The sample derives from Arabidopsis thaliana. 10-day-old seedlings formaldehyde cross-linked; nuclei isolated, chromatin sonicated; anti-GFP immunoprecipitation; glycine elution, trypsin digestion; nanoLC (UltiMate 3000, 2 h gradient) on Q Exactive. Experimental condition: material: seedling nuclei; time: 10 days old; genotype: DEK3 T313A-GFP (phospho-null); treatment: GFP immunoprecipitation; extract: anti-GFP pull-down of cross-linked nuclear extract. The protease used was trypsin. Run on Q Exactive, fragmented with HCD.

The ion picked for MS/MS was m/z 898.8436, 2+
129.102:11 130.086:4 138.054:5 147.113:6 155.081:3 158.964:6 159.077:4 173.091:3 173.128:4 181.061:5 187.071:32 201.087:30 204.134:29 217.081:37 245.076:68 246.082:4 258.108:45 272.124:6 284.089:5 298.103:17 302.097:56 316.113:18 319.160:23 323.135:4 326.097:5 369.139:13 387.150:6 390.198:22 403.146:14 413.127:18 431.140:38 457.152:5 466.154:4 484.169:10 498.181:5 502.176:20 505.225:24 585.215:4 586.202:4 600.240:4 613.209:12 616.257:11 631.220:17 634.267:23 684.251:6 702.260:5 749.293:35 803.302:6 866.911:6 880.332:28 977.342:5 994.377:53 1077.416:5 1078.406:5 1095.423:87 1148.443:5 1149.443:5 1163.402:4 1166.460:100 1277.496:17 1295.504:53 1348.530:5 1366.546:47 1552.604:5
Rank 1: DEGQ(deam)AEATNMDEDADGK (firm, 99%)
Chemical formula: C68H105N19O36S; Error: +2.0 ppm; Backbone bonds with an ion: 15 of 16; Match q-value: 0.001; Order not shown by the fragments: D1-E2
Fragment assignments: {"1166.460": "y11", "1095.423": "y10", "245.076": "b2", "302.097": "b3", "994.377": "y9", "1295.504": "y12", "1366.546": "y13", "258.108": "internal GQ(deam)A", "431.140": "b4", "217.081": "a2", "749.293": "y7", "187.071": "internal EG", "201.087": "internal Q(deam)A", "204.134": "y2", "880.332": "y8", "505.225": "y5", "634.267": "y6", "319.160": "y3", "390.198": "y4", "502.176": "b5", "413.127": "b4-H2O", "316.113": "internal EGQ(deam)", "298.103": "internal EGQ(deam)-H2O", "1277.496": "y12-H2O", "631.220": "b6", "403.146": "a4", "613.209": "b6-H2O", "129.102": "y1-H2O", "616.257": "y6-H2O", "484.169": "b5-H2O", "387.150": "internal EGQ(deam)A", "147.113": "y1", "272.124": "internal AEA", "684.251": "b7-H2O", "803.302": "b8", "1078.406": "y10-NH3", "1149.443": "y11-NH3", "1077.416": "y10-H2O", "1148.443": "y11-H2O", "1348.530": "y13-H2O", "702.260": "b7", "284.089": "b3-H2O", "977.342": "y9-NH3", "1552.604": "y15", "130.086": "y1-NH3", "159.077": "internal EG-CO", "1163.402": "b11", "155.081": "internal AT-H2O", "173.091": "internal AT"}